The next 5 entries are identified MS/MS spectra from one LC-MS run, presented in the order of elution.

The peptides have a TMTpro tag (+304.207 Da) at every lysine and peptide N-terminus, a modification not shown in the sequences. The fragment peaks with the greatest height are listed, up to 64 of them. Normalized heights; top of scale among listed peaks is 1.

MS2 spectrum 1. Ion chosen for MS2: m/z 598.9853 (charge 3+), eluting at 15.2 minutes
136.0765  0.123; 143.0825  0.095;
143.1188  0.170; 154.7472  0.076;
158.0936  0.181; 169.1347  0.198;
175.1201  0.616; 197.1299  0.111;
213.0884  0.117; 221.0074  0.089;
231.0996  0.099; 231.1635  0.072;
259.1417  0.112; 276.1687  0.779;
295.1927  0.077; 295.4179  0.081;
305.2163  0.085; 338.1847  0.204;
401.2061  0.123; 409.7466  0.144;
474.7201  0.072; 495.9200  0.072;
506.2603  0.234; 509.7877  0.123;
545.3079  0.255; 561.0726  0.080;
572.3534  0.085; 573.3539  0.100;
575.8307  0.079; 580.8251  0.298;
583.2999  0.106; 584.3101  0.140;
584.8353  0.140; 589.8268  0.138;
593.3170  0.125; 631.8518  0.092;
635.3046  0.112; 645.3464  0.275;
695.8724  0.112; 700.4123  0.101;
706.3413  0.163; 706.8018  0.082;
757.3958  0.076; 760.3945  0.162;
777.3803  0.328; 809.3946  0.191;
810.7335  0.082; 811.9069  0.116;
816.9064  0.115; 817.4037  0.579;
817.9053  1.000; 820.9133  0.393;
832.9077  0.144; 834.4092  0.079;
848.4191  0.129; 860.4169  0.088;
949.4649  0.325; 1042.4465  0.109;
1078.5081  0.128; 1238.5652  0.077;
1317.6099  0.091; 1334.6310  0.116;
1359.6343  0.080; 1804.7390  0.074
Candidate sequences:
* RQQETAAAETETR, probability 99%
From protein: Neurosecretory protein VGF (Vgf, Q0VGU4)
Identified fragments:
136.0765  0.123 <none>; 143.0825  0.095 <internal-AA>;
143.1188  0.170 <none>; 154.7472  0.076 <none>;
158.0936  0.181 <y1-NH3>; 169.1347  0.198 <none>;
175.1201  0.616 <y1>; 197.1299  0.111 <none>;
213.0884  0.117 <internal-ET-H2O>; 221.0074  0.089 <none>;
231.0996  0.099 <internal-ET>; 231.1635  0.072 <b1^2+>;
259.1417  0.112 <y2-NH3>; 276.1687  0.779 <y2>;
295.1927  0.077 <b2^2+>; 295.4179  0.081 <none>;
305.2163  0.085 <tag ion>; 338.1847  0.204 <none>;
401.2061  0.123 <none>; 409.7466  0.144 <none>;
474.7201  0.072 <none>; 495.9200  0.072 <none>;
506.2603  0.234 <y4>; 509.7877  0.123 <b6^2+>;
545.3079  0.255 <b7^2+>; 561.0726  0.080 <none>;
572.3534  0.085 <b2-NH3>; 573.3539  0.100 <none>;
575.8307  0.079 <none>; 580.8251  0.298 <b8^2+>;
583.2999  0.106 <none>; 584.3101  0.140 <none>;
584.8353  0.140 <none>; 589.8268  0.138 <none>;
593.3170  0.125 <none>; 631.8518  0.092 <none>;
635.3046  0.112 <y5>; 645.3464  0.275 <b9^2+>;
695.8724  0.112 <b10^2+>; 700.4123  0.101 <b3-NH3>;
706.3413  0.163 <y6>; 706.8018  0.082 <none>;
757.3958  0.076 <none>; 760.3945  0.162 <b11^2+>;
777.3803  0.328 <y7>; 809.3946  0.191 <none>;
810.7335  0.082 <none>; 811.9069  0.116 <none>;
816.9064  0.115 <none>; 817.4037  0.579 <none>;
817.9053  1.000 <none>; 820.9133  0.393 <none>;
832.9077  0.144 <none>; 834.4092  0.079 <none>;
848.4191  0.129 <y8>; 860.4169  0.088 <none>;
949.4649  0.325 <y9>; 1042.4465  0.109 <none>;
1078.5081  0.128 <y10>; 1238.5652  0.077 <none>;
1317.6099  0.091 <y12-NH3>; 1334.6310  0.116 <y12>;
1359.6343  0.080 <none>; 1804.7390  0.074 <none>

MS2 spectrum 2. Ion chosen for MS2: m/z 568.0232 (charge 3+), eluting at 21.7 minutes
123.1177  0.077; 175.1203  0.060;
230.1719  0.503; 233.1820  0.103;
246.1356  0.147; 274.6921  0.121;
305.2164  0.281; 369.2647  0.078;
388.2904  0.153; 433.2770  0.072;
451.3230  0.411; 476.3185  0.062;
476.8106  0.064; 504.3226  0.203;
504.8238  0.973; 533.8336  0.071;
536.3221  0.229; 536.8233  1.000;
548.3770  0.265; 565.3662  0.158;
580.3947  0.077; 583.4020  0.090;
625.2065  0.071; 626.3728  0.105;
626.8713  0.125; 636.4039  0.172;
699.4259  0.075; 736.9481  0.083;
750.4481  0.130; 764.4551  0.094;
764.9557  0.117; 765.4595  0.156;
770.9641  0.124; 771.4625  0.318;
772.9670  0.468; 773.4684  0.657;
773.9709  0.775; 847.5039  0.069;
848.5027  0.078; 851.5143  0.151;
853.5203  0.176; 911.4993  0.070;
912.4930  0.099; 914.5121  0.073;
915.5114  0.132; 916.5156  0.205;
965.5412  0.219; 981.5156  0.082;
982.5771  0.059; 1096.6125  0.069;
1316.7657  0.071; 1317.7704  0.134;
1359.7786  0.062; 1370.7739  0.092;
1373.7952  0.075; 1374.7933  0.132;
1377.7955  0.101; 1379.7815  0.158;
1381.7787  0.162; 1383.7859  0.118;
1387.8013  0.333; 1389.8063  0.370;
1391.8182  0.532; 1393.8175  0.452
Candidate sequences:
* KSQNANK, probability 90%
From protein: Thioredoxin-related transmembrane protein 4 (Tmx4, Q8C0L0)
Identified fragments:
123.1177  0.077 <none>; 175.1203  0.060 <none>;
230.1719  0.503 <none>; 233.1820  0.103 <none>;
246.1356  0.147 <none>; 274.6921  0.121 <none>;
305.2164  0.281 <tag ion>; 369.2647  0.078 <b1^2+>;
388.2904  0.153 <none>; 433.2770  0.072 <none>;
451.3230  0.411 <y1>; 476.3185  0.062 <none>;
476.8106  0.064 <b3^2+>; 504.3226  0.203 <none>;
504.8238  0.973 <none>; 533.8336  0.071 <b4^2+>;
536.3221  0.229 <none>; 536.8233  1.000 <none>;
548.3770  0.265 <none>; 565.3662  0.158 <y2>;
580.3947  0.077 <none>; 583.4020  0.090 <none>;
625.2065  0.071 <none>; 626.3728  0.105 <b6^2+>;
626.8713  0.125 <b6^2+ iso1>; 636.4039  0.172 <y3>;
699.4259  0.075 <none>; 736.9481  0.083 <none>;
750.4481  0.130 <y4>; 764.4551  0.094 <none>;
764.9557  0.117 <none>; 765.4595  0.156 <none>;
770.9641  0.124 <none>; 771.4625  0.318 <none>;
772.9670  0.468 <none>; 773.4684  0.657 <none>;
773.9709  0.775 <none>; 847.5039  0.069 <none>;
848.5027  0.078 <none>; 851.5143  0.151 <none>;
853.5203  0.176 <none>; 911.4993  0.070 <none>;
912.4930  0.099 <none>; 914.5121  0.073 <none>;
915.5114  0.132 <none>; 916.5156  0.205 <none>;
965.5412  0.219 <y6>; 981.5156  0.082 <none>;
982.5771  0.059 <none>; 1096.6125  0.069 <none>;
1316.7657  0.071 <none>; 1317.7704  0.134 <none>;
1359.7786  0.062 <none>; 1370.7739  0.092 <none>;
1373.7952  0.075 <none>; 1374.7933  0.132 <none>;
1377.7955  0.101 <none>; 1379.7815  0.158 <none>;
1381.7787  0.162 <none>; 1383.7859  0.118 <none>;
1387.8013  0.333 <none>; 1389.8063  0.370 <none>;
1391.8182  0.532 <none>; 1393.8175  0.452 <none>

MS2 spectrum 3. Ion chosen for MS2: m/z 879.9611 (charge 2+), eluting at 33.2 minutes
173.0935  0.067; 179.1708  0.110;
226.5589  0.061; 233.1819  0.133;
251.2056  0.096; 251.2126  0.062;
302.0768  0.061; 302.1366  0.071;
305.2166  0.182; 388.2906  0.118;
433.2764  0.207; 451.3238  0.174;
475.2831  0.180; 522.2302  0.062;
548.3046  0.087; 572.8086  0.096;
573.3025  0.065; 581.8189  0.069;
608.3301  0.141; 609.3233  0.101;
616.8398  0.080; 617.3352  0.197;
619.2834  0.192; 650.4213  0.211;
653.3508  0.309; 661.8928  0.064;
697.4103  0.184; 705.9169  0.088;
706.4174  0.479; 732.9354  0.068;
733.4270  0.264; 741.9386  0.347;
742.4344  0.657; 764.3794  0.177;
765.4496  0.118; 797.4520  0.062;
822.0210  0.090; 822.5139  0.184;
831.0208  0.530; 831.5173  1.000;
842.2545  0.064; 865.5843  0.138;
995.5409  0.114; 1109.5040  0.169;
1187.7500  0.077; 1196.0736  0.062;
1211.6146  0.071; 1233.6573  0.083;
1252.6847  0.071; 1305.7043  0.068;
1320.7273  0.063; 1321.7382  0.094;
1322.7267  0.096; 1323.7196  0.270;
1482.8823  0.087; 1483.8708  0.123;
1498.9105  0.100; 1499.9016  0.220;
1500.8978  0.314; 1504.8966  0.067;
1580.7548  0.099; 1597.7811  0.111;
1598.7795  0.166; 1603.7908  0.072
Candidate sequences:
* QDTDTEDAQK, probability 90%
From protein: Neurabin-1 (Ppp1r9a, H3BJD6)
Identified fragments:
173.0935  0.067 <none>; 179.1708  0.110 <none>;
226.5589  0.061 <none>; 233.1819  0.133 <none>;
251.2056  0.096 <none>; 251.2126  0.062 <none>;
302.0768  0.061 <none>; 302.1366  0.071 <none>;
305.2166  0.182 <tag ion>; 388.2906  0.118 <none>;
433.2764  0.207 <b1>; 451.3238  0.174 <y1>;
475.2831  0.180 <none>; 522.2302  0.062 <none>;
548.3046  0.087 <b2>; 572.8086  0.096 <none>;
573.3025  0.065 <none>; 581.8189  0.069 <none>;
608.3301  0.141 <none>; 609.3233  0.101 <none>;
616.8398  0.080 <none>; 617.3352  0.197 <none>;
619.2834  0.192 <none>; 650.4213  0.211 <y3>;
653.3508  0.309 <none>; 661.8928  0.064 <none>;
697.4103  0.184 <none>; 705.9169  0.088 <none>;
706.4174  0.479 <none>; 732.9354  0.068 <none>;
733.4270  0.264 <none>; 741.9386  0.347 <none>;
742.4344  0.657 <none>; 764.3794  0.177 <b4>;
765.4496  0.118 <y4>; 797.4520  0.062 <none>;
822.0210  0.090 <none>; 822.5139  0.184 <none>;
831.0208  0.530 <none>; 831.5173  1.000 <none>;
842.2545  0.064 <none>; 865.5843  0.138 <none>;
995.5409  0.114 <y6>; 1109.5040  0.169 <b7>;
1187.7500  0.077 <none>; 1196.0736  0.062 <none>;
1211.6146  0.071 <y8>; 1233.6573  0.083 <none>;
1252.6847  0.071 <none>; 1305.7043  0.068 <none>;
1320.7273  0.063 <none>; 1321.7382  0.094 <none>;
1322.7267  0.096 <none>; 1323.7196  0.270 <none>;
1482.8823  0.087 <none>; 1483.8708  0.123 <none>;
1498.9105  0.100 <none>; 1499.9016  0.220 <none>;
1500.8978  0.314 <none>; 1504.8966  0.067 <none>;
1580.7548  0.099 <none>; 1597.7811  0.111 <none>;
1598.7795  0.166 <none>; 1603.7908  0.072 <none>

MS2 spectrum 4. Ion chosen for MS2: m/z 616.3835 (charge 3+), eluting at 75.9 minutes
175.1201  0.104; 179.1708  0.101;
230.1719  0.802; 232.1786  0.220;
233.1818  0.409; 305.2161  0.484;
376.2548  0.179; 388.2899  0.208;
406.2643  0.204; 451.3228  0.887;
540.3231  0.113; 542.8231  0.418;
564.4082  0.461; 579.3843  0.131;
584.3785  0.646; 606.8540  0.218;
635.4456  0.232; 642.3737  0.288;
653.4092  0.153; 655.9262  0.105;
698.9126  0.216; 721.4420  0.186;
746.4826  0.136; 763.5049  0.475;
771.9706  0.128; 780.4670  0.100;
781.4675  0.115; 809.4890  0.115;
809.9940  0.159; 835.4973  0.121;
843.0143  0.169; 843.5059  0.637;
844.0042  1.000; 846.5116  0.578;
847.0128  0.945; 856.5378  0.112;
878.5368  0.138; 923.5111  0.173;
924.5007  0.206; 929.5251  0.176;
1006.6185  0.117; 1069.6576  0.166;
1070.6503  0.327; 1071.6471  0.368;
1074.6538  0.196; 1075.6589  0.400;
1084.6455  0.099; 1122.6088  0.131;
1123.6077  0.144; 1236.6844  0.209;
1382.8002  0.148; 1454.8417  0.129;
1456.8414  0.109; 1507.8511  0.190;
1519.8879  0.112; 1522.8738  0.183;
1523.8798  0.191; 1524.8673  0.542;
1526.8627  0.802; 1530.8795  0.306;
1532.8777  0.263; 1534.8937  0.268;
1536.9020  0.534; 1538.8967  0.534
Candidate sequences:
* TMKDQALK, probability 99%
From protein: Synaptotagmin-1 (Syt1, P46096)
Identified fragments:
175.1201  0.104 <none>; 179.1708  0.101 <none>;
230.1719  0.802 <none>; 232.1786  0.220 <none>;
233.1818  0.409 <none>; 305.2161  0.484 <tag ion>;
376.2548  0.179 <none>; 388.2899  0.208 <none>;
406.2643  0.204 <b1>; 451.3228  0.887 <y1>;
540.3231  0.113 <none>; 542.8231  0.418 <b4^2+>;
564.4082  0.461 <y2>; 579.3843  0.131 <none>;
584.3785  0.646 <none>; 606.8540  0.218 <b5^2+>;
635.4456  0.232 <y3>; 642.3737  0.288 <b6^2+>;
653.4092  0.153 <none>; 655.9262  0.105 <y6^2+>;
698.9126  0.216 <b7^2+>; 721.4420  0.186 <y7^2+>;
746.4826  0.136 <y4-NH3>; 763.5049  0.475 <y4>;
771.9706  0.128 <none>; 780.4670  0.100 <none>;
781.4675  0.115 <none>; 809.4890  0.115 <none>;
809.9940  0.159 <none>; 835.4973  0.121 <none>;
843.0143  0.169 <none>; 843.5059  0.637 <none>;
844.0042  1.000 <none>; 846.5116  0.578 <none>;
847.0128  0.945 <none>; 856.5378  0.112 <none>;
878.5368  0.138 <y5>; 923.5111  0.173 <none>;
924.5007  0.206 <none>; 929.5251  0.176 <none>;
1006.6185  0.117 <none>; 1069.6576  0.166 <none>;
1070.6503  0.327 <none>; 1071.6471  0.368 <none>;
1074.6538  0.196 <none>; 1075.6589  0.400 <none>;
1084.6455  0.099 <b4>; 1122.6088  0.131 <none>;
1123.6077  0.144 <none>; 1236.6844  0.209 <none>;
1382.8002  0.148 <none>; 1454.8417  0.129 <none>;
1456.8414  0.109 <none>; 1507.8511  0.190 <none>;
1519.8879  0.112 <none>; 1522.8738  0.183 <none>;
1523.8798  0.191 <none>; 1524.8673  0.542 <none>;
1526.8627  0.802 <none>; 1530.8795  0.306 <none>;
1532.8777  0.263 <none>; 1534.8937  0.268 <none>;
1536.9020  0.534 <none>; 1538.8967  0.534 <none>

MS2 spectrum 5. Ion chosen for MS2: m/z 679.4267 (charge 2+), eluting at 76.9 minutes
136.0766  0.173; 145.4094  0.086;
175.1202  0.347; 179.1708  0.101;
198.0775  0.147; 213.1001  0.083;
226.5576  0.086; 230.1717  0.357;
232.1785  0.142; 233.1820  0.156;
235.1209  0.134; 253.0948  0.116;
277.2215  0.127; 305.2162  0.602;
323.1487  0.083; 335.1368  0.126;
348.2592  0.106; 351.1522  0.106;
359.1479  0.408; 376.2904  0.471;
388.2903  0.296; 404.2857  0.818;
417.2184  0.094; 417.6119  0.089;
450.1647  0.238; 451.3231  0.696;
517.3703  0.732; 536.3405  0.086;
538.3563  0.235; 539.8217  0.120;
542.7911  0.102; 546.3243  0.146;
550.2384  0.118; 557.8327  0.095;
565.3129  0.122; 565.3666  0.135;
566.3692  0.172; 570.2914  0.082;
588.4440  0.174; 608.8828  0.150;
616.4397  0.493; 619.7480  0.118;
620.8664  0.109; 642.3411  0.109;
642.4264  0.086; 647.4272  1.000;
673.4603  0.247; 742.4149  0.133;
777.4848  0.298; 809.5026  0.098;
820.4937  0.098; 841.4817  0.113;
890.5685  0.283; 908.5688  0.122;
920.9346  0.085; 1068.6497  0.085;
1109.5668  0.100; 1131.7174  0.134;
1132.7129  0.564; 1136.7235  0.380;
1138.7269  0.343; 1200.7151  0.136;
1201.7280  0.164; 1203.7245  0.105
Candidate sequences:
* VIVGM(+15.99)SK, probability 99%
From protein: Protein phosphatase 1 regulatory subunit 3F (Ppp1r3f, Q9JIG4)
Identified fragments:
136.0766  0.173 <none>; 145.4094  0.086 <none>;
175.1202  0.347 <none>; 179.1708  0.101 <none>;
198.0775  0.147 <none>; 213.1001  0.083 <none>;
226.5576  0.086 <none>; 230.1717  0.357 <none>;
232.1785  0.142 <none>; 233.1820  0.156 <none>;
235.1209  0.134 <none>; 253.0948  0.116 <none>;
277.2215  0.127 <none>; 305.2162  0.602 <tag ion>;
323.1487  0.083 <none>; 335.1368  0.126 <none>;
348.2592  0.106 <none>; 351.1522  0.106 <none>;
359.1479  0.408 <none>; 376.2904  0.471 <a1>;
388.2903  0.296 <none>; 404.2857  0.818 <b1>;
417.2184  0.094 <internal-IVGM(+15.99)>; 417.6119  0.089 <none>;
450.1647  0.238 <none>; 451.3231  0.696 <y1>;
517.3703  0.732 <b2>; 536.3405  0.086 <none>;
538.3563  0.235 <y2>; 539.8217  0.120 <none>;
542.7911  0.102 <none>; 546.3243  0.146 <none>;
550.2384  0.118 <none>; 557.8327  0.095 <none>;
565.3129  0.122 <none>; 565.3666  0.135 <none>;
566.3692  0.172 <none>; 570.2914  0.082 <none>;
588.4440  0.174 <a3>; 608.8828  0.150 <none>;
616.4397  0.493 <b3>; 619.7480  0.118 <none>;
620.8664  0.109 <none>; 642.3411  0.109 <none>;
642.4264  0.086 <none>; 647.4272  1.000 <precursor-CH4SO^2+>;
673.4603  0.247 <b4>; 742.4149  0.133 <y4>;
777.4848  0.298 <y5-CH4SO>; 809.5026  0.098 <none>;
820.4937  0.098 <b5>; 841.4817  0.113 <y5>;
890.5685  0.283 <y6-CH4SO>; 908.5688  0.122 <none>;
920.9346  0.085 <none>; 1068.6497  0.085 <none>;
1109.5668  0.100 <none>; 1131.7174  0.134 <none>;
1132.7129  0.564 <none>; 1136.7235  0.380 <none>;
1138.7269  0.343 <none>; 1200.7151  0.136 <none>;
1201.7280  0.164 <none>; 1203.7245  0.105 <none>

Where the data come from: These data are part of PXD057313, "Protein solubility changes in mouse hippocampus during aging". The analysed material came from Mus musculus. Recorded for this sample: run type: fraction series; material: hippocampus; fraction: 11. Enzyme: trypsin. Acquisition details: instrument Orbitrap Exploris 480, fragmentation HCD.